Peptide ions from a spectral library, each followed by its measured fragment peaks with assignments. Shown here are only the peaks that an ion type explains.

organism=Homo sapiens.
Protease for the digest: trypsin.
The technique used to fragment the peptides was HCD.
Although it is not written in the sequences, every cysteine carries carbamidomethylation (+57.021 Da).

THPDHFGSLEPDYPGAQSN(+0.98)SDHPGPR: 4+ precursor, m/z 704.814
110.072 20 (immonium H)
120.081 23 (immonium F)
136.076 71 (immonium Y)
173.128 17 (int SL-CO)
201.124 17 (int SL)
213.087 34 (int PD)
239.114 81 (b2)
376.150 15 (int PDY)
383.187 14 (y7^2)
426.247 30 (y4)
440.188 11 (b8^2)
440.869 19 (y13^3)
487.732 12 (b9-H2O^2)
561.254 44 (b10^2)
563.309 25 (y5)
565.915 27 (y16^3)
612.270 13 (y12^2)
660.801 100 (y13^2)
667.293 19 (b12^2)
678.326 12 (y6)
707.323 14 (a6)
735.322 12 (b6)
742.332 29 (y14^2)
765.364 21 (y7)
839.854 11 (y16-NH3^2)
848.372 57 (y16^2)
879.387 13 (b8)
880.385 25 (y8)
904.384 13 (y17-NH3^2)
967.424 30 (y9)
1095.480 21 (y10)
1121.505 38 (b10)
1320.599 14 (y13)
Estimated probability: 99%

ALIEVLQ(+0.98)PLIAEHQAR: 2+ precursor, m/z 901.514
101.071 6 (immonium Q)
110.071 4 (immonium H)
157.134 6 (a2)
185.128 29 (b2)
185.164 6 (int VL-CO)
199.180 4 (int LI-CO)
213.160 6 (int VL)
215.139 3 (int IE-CO)
227.175 5 (int LI)
243.133 17 (int IE)
298.213 17 (b3)
314.173 10 (int IAE)
342.203 14 (int IEV)
399.262 5 (a4)
427.255 30 (b4)
498.328 5 (a5)
511.277 12 (y4)
517.791 5 (y9^2)
526.326 22 (b5)
640.309 5 (y5)
711.350 14 (y6)
768.449 5 (b7)
824.429 5 (y7)
1034.573 100 (y9)
1163.610 30 (y10)
1276.694 23 (y11)
1375.771 5 (y12)
Estimated probability: 99%

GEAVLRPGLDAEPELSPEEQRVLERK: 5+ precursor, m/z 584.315
102.055 21 (immonium E)
129.102 4 (y1-H2O)
143.118 13 (int AV-CO)
147.113 4 (y1)
159.076 44 (a2)
171.113 6 (int AV)
187.071 60 (b2)
199.108 19 (int EP-CO)
201.087 5 (int EA)
201.123 5 (int LS)
227.102 45 (int EP)
258.108 28 (b3)
329.182 7 (a4)
340.187 8 (int PEL)
357.177 7 (b4)
383.192 5 (int PGLD)
427.222 5 (int PELS)
428.574 45 (y10^3)
440.298 6 (int AVLR)
447.268 7 (b9^2)
457.584 8 (y11^3)
464.788 9 (y7^2)
529.310 8 (y8^2)
540.295 9 (b11^2)
570.644 53 (y14^3)
593.831 9 (y9^2)
595.812 5 (b12-H2O^2)
604.817 12 (b12^2)
626.362 13 (b6)
633.846 5 (y10-NH3^2)
642.357 100 (y10^2)
685.872 63 (y11^2)
717.865 6 (b14^2)
723.418 6 (b7)
739.373 6 (int PEEQRV)
742.415 49 (y12^2)
806.935 13 (y13^2)
846.459 4 (y14-H2O^2)
846.958 6 (y14-H2O^2+i)
855.463 47 (y14^2)
893.525 10 (b9)
1008.546 3 (b10)
1079.581 5 (b11)
1208.628 12 (b12)
Estimated probability: 99%